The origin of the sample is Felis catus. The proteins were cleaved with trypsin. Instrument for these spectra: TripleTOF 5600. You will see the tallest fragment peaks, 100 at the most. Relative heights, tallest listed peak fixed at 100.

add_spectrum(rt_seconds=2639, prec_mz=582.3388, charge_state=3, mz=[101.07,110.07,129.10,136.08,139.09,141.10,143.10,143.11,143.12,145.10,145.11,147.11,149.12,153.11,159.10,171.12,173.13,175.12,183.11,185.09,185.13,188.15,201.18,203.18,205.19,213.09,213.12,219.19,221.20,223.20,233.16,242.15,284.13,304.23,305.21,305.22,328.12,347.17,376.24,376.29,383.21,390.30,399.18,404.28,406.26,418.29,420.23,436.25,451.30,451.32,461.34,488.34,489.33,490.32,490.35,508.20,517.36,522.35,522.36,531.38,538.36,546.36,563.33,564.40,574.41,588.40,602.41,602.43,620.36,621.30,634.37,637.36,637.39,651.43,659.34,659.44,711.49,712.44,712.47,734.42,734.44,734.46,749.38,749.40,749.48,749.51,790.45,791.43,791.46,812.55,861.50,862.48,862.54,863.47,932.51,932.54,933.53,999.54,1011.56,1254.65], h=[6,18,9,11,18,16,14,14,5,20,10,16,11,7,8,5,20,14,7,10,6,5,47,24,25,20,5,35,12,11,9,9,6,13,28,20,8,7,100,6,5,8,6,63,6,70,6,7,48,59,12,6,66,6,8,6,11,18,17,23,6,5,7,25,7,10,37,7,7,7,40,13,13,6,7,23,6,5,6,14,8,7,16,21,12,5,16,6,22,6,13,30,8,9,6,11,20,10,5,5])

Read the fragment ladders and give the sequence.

Precursor m/z 582.3388, charge 3+, neutral mass 1743.995 Da.

y series, read from the C-terminus, beginning at water plus a proton (19.018):
y1 451.32: +432.30 = K(+304.21)
y2 522.36: +71.04 = A
y3 637.39: +115.03 = D
y4 734.44: +97.05 = P
The gap from the last y ion to the whole peptide (MH+) is 1010.56, which corresponds to a gap (residues unknown)

b series, read from the N-terminus, beginning at a proton (1.007):
b1 376.24: +375.23 = A with the terminal +304.21
b2 489.33: +113.09 = L/I
b3 602.41: +113.08 = L/I
b4 749.48: +147.07 = F

b 749.48 plus y 734.44 differs from the neutral mass plus two protons by 262.09 = perhaps D + F, or M + M (order unknown)

These singly charged ions give only part of the sequence: (itraq8)-ALLF{262.09}PDAK(itraq8). L stands for leucine or isoleucine, which have the same mass.

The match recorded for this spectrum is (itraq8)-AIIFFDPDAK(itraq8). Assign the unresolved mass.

Gap 262.09 -> FD (262.095)
Whole peptide: calculated 1744.002 Da, measured 1743.995.

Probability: 0.99
Peaks accounted for: {"b1": 376.24, "b2": 489.33, "y1": 451.32, "b3": 602.41, "y2": 522.36, "y3": 637.39, "a2": 461.34, "b4": 749.48, "y4": 734.44, "int(DPD)": 328.12, "a3": 574.41, "y3-NH3": 620.36}